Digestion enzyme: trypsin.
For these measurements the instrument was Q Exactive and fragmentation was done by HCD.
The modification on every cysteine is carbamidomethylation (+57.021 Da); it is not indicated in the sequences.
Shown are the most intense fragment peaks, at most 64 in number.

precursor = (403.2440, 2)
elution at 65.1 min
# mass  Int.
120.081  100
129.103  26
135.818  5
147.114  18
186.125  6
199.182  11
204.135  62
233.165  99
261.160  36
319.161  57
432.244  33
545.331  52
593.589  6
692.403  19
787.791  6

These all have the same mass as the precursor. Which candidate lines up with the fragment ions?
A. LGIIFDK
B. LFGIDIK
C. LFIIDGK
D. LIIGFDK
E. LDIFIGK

C: LFIIDGK. Matched b and y ions: 2 for A, 4 for B, 7 for C, 2 for D and 3 for E.

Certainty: 99%
Peaks accounted for: imm F at 120.081 | y1-H2O at 129.103 | y1 at 147.114 | y2-H2O at 186.125 | y2 at 204.135 | a2 at 233.165 | b2 at 261.160 | y3 at 319.161 | y4 at 432.244 | y5 at 545.331 | y6 at 692.403